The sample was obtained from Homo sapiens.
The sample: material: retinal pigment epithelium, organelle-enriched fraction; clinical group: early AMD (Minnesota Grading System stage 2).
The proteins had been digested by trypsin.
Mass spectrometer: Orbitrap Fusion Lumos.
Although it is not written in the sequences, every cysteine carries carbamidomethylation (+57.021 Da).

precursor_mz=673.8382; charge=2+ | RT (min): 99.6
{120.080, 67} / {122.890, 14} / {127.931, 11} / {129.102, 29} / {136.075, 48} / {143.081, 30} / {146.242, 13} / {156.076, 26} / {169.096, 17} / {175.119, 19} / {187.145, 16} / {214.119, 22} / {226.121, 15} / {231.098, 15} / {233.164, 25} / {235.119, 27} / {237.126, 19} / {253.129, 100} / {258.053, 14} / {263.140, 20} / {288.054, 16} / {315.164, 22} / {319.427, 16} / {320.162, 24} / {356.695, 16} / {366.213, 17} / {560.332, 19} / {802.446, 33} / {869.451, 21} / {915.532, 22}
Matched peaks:
ion	m/z
y1 +H	156.076
y2 +P	253.129
y3 +L	366.213
y7	869.451
b2 +AA	143.081
b3 +A	214.119
b4 +T	315.164
y2-H2O	235.119
internal YV	263.140
immonium F	120.080
immonium Y	136.075
Match: AAATYVQEFLPH (99%)
Formula: C63H91N15O18; Calculated monoisotopic mass: 1345.6667 Da; Explained intensity: 53%; Bond coverage: 7 of 11; Organism: Homo sapiens; Neutral mass: 1345.662 Da; Residues the ladder does not order: V6-F9